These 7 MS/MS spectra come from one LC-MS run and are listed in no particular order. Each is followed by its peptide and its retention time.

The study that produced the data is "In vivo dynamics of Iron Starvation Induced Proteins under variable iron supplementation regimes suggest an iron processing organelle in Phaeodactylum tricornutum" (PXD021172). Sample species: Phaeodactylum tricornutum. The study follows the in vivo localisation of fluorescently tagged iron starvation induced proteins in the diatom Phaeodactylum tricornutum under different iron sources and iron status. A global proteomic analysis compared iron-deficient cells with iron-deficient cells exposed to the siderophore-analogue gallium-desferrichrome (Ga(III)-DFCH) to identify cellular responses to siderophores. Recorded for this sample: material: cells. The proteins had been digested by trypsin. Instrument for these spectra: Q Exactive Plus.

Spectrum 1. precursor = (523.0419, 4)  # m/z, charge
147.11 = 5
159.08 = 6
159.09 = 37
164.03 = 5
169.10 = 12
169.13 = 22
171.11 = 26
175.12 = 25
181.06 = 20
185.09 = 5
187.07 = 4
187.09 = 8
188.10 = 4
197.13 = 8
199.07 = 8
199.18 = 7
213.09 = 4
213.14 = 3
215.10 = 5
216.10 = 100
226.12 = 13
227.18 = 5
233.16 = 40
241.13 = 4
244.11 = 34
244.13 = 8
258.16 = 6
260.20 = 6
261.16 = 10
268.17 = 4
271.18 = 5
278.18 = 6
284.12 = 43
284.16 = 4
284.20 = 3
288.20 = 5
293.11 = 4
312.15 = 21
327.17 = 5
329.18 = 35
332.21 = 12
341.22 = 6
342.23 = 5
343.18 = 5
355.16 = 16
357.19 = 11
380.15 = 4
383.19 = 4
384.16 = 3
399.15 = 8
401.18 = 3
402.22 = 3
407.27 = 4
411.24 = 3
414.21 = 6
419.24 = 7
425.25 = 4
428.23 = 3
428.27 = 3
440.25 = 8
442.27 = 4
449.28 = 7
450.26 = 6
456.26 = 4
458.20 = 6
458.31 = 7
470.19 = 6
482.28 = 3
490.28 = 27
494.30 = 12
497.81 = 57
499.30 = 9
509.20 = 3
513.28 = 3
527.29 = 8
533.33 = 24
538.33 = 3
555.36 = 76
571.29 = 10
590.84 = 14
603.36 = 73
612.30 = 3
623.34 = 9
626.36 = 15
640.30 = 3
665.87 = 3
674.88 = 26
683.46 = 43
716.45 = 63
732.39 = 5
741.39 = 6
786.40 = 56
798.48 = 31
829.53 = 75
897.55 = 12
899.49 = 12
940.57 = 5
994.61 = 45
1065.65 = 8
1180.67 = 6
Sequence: AVIGWVDPADAPVDKPGLLR
Match probability: 99%
Identified fragments: 159.09: imm. W, 171.11: b2, 175.12: y1, 268.17: APV internal, 271.18: y2-NH3, 278.18: y5(2+), 284.12: DPA internal, 284.20: b3, 288.20: y2, 312.15: VDP internal, 332.21: y9(3+), 341.22: b4, 342.23: y6(2+), 343.18: GWV internal, 355.16: PADA internal, 357.19: IGW internal, 383.19: VDPA internal, 399.15: DPAD internal, 401.18: WVD internal, 440.25: PVDK internal, 449.28: y8(2+), 450.26: y13(3+), 456.26: VIGW internal, 458.20: GWVD internal, 458.31: y4, 497.81: y9(2+), 499.30: a5, 527.29: b5, 533.33: y10(2+), 538.33: y5-NH3, 555.36: y5, 590.84: y11(2+), 626.36: b6, 665.87: y13-H2O(2+), 674.88: y13(2+), 683.46: y6, 732.39: y14(2+), 741.39: b7, 798.48: y7, 897.55: y8, 994.61: y9, 1065.65: y10, 1180.67: y11
Apparently also in the isolation window: FLYESFLK [z=2] - 147.11: y1, 260.20: y2, 261.16: b2, 407.27: y3, 494.30: y4, 623.34: y5, 640.30: b5, 786.40: y6, 899.49: y7
Eluted at 59.4 min

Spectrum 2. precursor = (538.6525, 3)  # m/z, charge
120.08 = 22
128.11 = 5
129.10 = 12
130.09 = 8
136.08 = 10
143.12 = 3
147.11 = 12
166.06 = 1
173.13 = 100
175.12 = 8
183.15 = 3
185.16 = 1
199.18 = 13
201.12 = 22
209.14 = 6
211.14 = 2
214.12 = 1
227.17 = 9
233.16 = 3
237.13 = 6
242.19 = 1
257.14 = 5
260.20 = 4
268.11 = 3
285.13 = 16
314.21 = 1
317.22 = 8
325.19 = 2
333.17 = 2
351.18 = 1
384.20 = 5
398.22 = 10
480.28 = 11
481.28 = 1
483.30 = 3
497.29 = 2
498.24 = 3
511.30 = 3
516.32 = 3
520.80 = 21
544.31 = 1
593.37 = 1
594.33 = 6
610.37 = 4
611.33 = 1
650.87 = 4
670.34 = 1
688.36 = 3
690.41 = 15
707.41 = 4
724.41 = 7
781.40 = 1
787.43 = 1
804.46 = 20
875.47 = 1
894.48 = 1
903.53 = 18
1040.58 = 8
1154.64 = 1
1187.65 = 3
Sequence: SLILFHVNPLYGLK
Match probability: 99%
Identified fragments: 120.08: imm. F, 129.10: y1-H2O, 130.09: y1-NH3, 136.08: imm. Y, 147.11: y1, 173.13: a2, 183.15: PL-CO internal, 199.18: LI-CO internal, 201.12: b2, 209.14: HV-CO internal, 211.14: PL internal, 214.12: VN internal, 227.17: LI internal, 237.13: HV internal, 242.19: y2-H2O, 257.14: FH-CO internal, 260.20: y2, 285.13: FH internal, 314.21: b3, 317.22: y3, 325.19: NPL internal, 351.18: HVN internal, 384.20: FHV internal, 398.22: LFH internal, 480.28: y4, 497.29: LFHV internal, 498.24: FHVN internal, 511.30: ILFH internal, 520.80: y9(2+), 544.31: PLYGL internal, 593.37: y5, 594.33: y10(2+), 650.87: y11(2+), 690.41: y6, 707.41: y12(2+), 787.43: y7-NH3, 804.46: y7, 903.53: y8, 1040.58: y9, 1187.65: y10
Eluted at 64.3 min

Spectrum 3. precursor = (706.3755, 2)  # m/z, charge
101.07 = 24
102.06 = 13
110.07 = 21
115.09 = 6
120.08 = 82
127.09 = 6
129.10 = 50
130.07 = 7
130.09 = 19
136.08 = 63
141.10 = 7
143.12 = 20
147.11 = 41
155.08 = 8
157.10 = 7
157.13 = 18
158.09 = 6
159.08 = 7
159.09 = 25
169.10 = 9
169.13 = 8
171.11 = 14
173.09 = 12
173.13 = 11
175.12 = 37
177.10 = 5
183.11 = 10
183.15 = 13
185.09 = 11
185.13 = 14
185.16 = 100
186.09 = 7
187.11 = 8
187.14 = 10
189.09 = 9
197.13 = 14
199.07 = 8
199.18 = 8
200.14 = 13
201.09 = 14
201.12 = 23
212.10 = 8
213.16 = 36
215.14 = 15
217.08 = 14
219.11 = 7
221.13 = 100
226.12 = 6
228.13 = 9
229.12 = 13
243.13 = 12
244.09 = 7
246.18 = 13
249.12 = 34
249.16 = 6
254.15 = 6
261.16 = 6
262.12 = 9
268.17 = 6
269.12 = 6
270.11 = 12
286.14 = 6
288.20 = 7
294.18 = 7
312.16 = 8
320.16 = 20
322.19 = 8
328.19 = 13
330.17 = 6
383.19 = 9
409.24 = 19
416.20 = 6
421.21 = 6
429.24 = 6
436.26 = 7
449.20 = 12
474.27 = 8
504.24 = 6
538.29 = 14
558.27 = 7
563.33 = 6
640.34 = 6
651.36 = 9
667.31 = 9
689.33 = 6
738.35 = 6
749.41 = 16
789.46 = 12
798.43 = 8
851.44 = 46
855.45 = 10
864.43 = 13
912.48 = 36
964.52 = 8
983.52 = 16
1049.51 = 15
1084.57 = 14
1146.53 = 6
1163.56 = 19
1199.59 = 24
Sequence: VLDTAGGFLEYVK
Match probability: 99%
Identified fragments: 102.06: imm. E, 120.08: imm. F, 129.10: y1-H2O, 130.09: y1-NH3, 136.08: imm. Y, 147.11: y1, 185.16: a2, 186.09: AGG internal, 213.16: b2, 246.18: y2, 262.12: GGF internal, 312.16: LDT-H2O internal, 328.19: b3, 330.17: LDT internal, 409.24: y3, 429.24: b4, 538.29: y4, 651.36: y5, 855.45: y7, 912.48: y8, 983.52: y9, 1084.57: y10, 1199.59: y11
Eluted at 61.5 min

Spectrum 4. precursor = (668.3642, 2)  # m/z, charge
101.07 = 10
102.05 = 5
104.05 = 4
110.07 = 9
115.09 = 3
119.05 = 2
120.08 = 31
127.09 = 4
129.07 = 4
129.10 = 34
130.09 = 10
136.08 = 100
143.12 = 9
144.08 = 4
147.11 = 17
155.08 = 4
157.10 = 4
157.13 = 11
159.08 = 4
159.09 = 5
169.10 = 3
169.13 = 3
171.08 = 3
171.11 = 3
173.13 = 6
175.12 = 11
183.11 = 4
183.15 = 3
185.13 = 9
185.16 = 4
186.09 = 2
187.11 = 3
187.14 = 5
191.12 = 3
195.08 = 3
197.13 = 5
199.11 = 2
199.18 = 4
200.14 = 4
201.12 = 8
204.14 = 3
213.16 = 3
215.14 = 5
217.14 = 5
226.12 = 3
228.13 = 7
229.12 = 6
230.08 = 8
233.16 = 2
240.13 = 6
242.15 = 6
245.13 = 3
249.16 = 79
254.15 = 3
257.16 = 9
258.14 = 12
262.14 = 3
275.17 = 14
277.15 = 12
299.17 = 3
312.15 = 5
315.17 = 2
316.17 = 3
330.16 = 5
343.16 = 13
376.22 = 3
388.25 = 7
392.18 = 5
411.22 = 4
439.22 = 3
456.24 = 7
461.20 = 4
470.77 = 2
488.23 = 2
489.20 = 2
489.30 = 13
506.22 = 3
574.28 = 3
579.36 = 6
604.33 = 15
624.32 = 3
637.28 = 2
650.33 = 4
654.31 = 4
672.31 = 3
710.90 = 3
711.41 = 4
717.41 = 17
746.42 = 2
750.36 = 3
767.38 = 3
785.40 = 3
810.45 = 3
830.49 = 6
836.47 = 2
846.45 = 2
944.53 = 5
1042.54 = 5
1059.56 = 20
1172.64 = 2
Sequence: YIDNLLDTIQK
Match probability: 99%
Identified fragments: 101.07: imm. Q, 129.10: y1-H2O, 130.09: y1-NH3, 136.08: imm. Y, 147.11: y1, 187.14: TI-CO internal, 197.13: TI-H2O internal, 200.14: NL-CO internal, 201.12: ID-CO internal, 215.14: TI internal, 228.13: NL internal, 229.12: ID internal, 230.08: DN internal, 242.15: IQ internal, 249.16: a2, 257.16: y2-H2O, 258.14: y2-NH3, 275.17: y2, 277.15: b2, 312.15: LDT-H2O internal, 330.16: LDT internal, 343.16: IDN internal, 388.25: y3, 392.18: b3, 456.24: IDNL internal, 489.20: b4-NH3, 489.30: y4, 506.22: b4, 604.33: y5, 717.41: y6, 830.49: y7, 944.53: y8, 1042.54: y9-NH3, 1059.56: y9, 1172.64: y10
Eluted at 56.9 min

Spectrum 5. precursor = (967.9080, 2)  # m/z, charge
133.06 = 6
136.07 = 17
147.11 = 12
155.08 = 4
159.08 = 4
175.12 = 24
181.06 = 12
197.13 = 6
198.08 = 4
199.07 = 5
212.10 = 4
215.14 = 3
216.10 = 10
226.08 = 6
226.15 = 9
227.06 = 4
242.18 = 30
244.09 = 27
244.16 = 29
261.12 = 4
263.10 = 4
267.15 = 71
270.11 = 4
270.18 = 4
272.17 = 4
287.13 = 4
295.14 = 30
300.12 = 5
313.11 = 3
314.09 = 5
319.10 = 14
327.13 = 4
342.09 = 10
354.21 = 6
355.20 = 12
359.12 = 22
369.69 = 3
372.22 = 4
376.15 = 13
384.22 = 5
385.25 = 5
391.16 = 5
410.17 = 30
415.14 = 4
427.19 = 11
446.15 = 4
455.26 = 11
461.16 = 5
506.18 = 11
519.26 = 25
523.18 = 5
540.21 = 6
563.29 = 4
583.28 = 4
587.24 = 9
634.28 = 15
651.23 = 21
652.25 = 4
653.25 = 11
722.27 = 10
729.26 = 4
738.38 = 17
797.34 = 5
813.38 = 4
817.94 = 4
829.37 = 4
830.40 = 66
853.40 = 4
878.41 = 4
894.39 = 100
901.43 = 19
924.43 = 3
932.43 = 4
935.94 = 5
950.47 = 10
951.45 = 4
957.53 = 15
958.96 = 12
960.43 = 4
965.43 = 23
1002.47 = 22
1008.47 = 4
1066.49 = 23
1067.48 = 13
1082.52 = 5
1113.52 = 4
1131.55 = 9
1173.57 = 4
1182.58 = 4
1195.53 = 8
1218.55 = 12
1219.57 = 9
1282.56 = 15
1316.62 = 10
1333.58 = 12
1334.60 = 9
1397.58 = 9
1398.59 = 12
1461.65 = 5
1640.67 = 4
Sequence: FFDQDSETAPYDM(+15.99)QPK
Match probability: 99%
Identified fragments: 136.07: imm. Y, 147.11: y1, 226.15: y2-H2O, 244.16: y2, 267.15: a2, 295.14: b2, 354.21: y3-H2O, 355.20: y3-NH3, 359.12: DQD internal, 372.22: y3, 376.15: PYD internal, 391.16: FDQ internal, 410.17: b3, 446.15: DQDS internal, 455.26: y4-CH4SO, 506.18: FDQD internal, 519.26: y4, 523.18: PYDM(+15.99) internal, 634.28: y5, 653.25: b5, 722.27: b6-H2O, 797.34: y6, 830.40: y7-CH4SO, 894.39: y7, 965.43: y8, 1066.49: y9, 1218.55: y11-CH4SO, 1282.56: y11, 1333.58: y12-CH4SO, 1397.58: y12, 1398.59: y12 isotope, 1461.65: y13-CH4SO, 1640.67: y14
Eluted at 42.3 min

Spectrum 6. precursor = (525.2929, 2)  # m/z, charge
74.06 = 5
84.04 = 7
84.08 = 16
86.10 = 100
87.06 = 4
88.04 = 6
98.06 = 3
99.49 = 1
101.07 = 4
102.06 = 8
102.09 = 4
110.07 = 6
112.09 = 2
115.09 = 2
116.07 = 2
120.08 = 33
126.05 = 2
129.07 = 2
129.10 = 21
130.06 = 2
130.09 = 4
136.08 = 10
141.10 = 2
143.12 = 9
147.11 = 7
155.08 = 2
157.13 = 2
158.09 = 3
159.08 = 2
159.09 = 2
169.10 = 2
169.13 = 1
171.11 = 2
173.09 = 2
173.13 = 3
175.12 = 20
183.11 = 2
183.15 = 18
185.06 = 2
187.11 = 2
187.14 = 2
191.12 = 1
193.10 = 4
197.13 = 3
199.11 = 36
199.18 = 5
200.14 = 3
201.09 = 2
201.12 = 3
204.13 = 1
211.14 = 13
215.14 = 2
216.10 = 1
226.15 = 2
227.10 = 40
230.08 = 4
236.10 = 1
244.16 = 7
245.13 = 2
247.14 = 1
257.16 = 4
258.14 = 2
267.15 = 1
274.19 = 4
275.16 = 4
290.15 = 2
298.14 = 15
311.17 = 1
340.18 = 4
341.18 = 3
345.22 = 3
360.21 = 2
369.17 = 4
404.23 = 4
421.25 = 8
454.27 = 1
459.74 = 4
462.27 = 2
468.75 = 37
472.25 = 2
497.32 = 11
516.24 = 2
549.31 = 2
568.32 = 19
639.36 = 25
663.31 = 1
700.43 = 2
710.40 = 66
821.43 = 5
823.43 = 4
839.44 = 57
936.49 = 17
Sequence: LPEAAFFVR
Match probability: 99%
Identified fragments: 84.04: imm. E-H2O, 86.10: imm. L/I, 102.06: imm. E, 112.09: imm. R-NH3, 120.08: imm. F, 158.09: y1-NH3, 173.09: EA-CO internal, 175.12: y1, 183.15: a2, 199.11: PE-CO internal, 201.09: EA internal, 211.14: b2, 227.10: PE internal, 247.14: FV internal, 257.16: y2-NH3, 274.19: y2, 290.15: AAF internal, 298.14: PEA internal, 340.18: b3, 369.17: PEAA internal, 404.23: y3-NH3, 421.25: y3, 459.74: y8-H2O(2+), 468.75: y8(2+), 516.24: PEAAF internal, 568.32: y4, 639.36: y5, 663.31: PEAAFF internal, 710.40: y6, 821.43: y7-H2O, 839.44: y7, 936.49: y8
Eluted at 53.5 min

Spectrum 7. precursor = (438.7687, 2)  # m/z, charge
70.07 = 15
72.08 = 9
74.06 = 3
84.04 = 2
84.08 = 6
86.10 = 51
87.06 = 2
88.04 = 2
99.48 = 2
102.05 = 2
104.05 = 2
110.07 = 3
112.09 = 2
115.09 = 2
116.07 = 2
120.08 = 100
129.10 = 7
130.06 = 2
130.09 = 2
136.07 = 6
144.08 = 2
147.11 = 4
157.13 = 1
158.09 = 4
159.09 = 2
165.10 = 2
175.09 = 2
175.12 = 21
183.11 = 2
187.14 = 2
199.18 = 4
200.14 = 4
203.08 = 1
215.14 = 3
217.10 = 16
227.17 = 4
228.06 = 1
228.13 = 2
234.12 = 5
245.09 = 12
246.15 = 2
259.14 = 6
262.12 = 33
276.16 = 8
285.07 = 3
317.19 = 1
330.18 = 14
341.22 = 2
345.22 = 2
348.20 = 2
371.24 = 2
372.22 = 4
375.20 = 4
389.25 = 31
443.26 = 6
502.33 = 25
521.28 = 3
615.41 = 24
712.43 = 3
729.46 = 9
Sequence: FNLLLTR
Match probability: 99%
Identified fragments: 74.06: imm. T, 86.10: imm. L/I, 87.06: imm. N, 112.09: imm. R-NH3, 120.08: imm. F, 158.09: y1-NH3, 175.12: y1, 187.14: LT-CO internal, 199.18: LL-CO internal, 200.14: NL-CO internal, 215.14: LT internal, 227.17: LL internal, 228.13: NL internal, 234.12: a2, 245.09: b2-NH3, 259.14: y2-NH3, 262.12: b2, 276.16: y2, 341.22: NLL internal, 371.24: y3-H2O, 372.22: y3-NH3, 375.20: b3, 389.25: y3, 502.33: y4, 615.41: y5, 712.43: y6-NH3, 729.46: y6
Eluted at 51.2 min